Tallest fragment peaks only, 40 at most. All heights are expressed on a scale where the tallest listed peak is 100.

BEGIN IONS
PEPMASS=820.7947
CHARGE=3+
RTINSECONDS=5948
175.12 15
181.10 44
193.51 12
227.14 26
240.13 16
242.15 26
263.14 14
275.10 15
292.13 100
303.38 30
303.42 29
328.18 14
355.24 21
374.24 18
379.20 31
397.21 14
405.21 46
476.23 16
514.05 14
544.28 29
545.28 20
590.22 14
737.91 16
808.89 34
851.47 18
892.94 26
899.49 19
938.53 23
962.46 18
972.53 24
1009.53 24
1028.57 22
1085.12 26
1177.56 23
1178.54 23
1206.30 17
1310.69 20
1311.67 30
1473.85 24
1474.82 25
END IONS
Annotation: 275.10 is b2-NH3+, 292.13 is b2+, 355.24 is internal QLL, 374.24 is y3+, 405.21 is b3+, 851.47 is y15++, 899.49 is y16-NH3++, 938.53 is y8+, 1009.53 is b8+, 1028.57 is y18++, 1085.12 is y19++, 1310.69 is b11+
Best candidate: YQLLQLVEPFGVISNHLILNK + a sodium ion in place of a proton (+21.982 Da) (site open) (0.40)

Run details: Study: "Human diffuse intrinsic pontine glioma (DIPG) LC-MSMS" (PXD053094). Sample organism: Homo sapiens. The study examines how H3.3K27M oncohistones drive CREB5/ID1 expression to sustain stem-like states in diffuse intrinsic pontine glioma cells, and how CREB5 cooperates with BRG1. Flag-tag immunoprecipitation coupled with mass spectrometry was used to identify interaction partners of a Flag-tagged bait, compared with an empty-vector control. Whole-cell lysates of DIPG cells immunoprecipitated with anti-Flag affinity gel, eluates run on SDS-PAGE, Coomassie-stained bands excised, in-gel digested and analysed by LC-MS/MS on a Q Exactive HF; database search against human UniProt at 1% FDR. Conditions of this sample: material: anti-Flag immunoprecipitate from whole-cell lysate; extract: Flag affinity pull-down, SDS-PAGE gel bands. Protein digestion was performed with trypsin. Setup: Q Exactive HF, HCD.